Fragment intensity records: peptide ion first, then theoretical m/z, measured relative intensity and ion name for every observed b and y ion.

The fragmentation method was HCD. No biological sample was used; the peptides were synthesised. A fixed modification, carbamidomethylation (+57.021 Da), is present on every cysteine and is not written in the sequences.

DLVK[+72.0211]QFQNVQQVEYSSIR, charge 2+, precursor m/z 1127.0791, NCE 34
m/z 175.119 (52) = y1 / m/z 229.118 (68) = b2 / m/z 288.203 (24) = y2 / m/z 328.187 (28) = b3 / m/z 375.235 (23) = y3 /
m/z 462.267 (44) = y4 / m/z 528.303 (28) = b4 / m/z 625.330 (72) = y5 / m/z 656.361 (10) = b5 / m/z 754.373 (74) = y6 /
m/z 803.430 (10) = b6 / m/z 853.441 (44) = y7 / m/z 931.488 (4) = b7 / m/z 963.489 (9) = y15 2+ / m/z 981.500 (41) = y8 /
m/z 1109.559 (100) = y9 / m/z 1144.600 (5) = b9 / m/z 1208.627 (51) = y10 / m/z 1322.670 (87) = y11 / m/z 1450.729 (75) = y12 /
m/z 1597.797 (95) = y13 / m/z 1725.855 (48) = y14 / m/z 1925.972 (11) = y15

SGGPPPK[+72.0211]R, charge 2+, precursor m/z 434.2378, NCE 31
m/z 145.061 (16) = b2 / m/z 175.119 (10) = y1 / m/z 202.082 (11) = b3 / m/z 285.174 (18) = y4 2+ / m/z 299.135 (6) = b4 /
m/z 333.700 (87) = y5 2+ / m/z 347.182 (1) = b7 2+ / m/z 362.211 (11) = y6 2+ / m/z 375.235 (1) = y2 / m/z 390.722 (1) = y7 2+ /
m/z 396.188 (4) = b5 / m/z 472.288 (30) = y3 / m/z 493.241 (1) = b6 / m/z 569.341 (100) = y4 / m/z 666.393 (15) = y5 /
m/z 693.357 (2) = b7 / m/z 723.415 (6) = y6 / m/z 780.436 (3) = y7

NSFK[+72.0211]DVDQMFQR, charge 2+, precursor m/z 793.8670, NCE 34
m/z 175.119 (42) = y1 / m/z 202.082 (20) = b2 / m/z 303.178 (15) = y2 / m/z 349.151 (21) = b3 / m/z 450.246 (19) = y3 /
m/z 581.286 (14) = y4 / m/z 619.795 (2) = y9 2+ / m/z 664.294 (5) = b5 / m/z 693.330 (3) = y10 2+ / m/z 709.345 (52) = y5 /
m/z 763.362 (2) = b6 / m/z 824.372 (48) = y6 / m/z 923.440 (43) = y7 / m/z 1038.467 (100) = y8 / m/z 1238.583 (47) = y9 /
m/z 1385.652 (11) = y10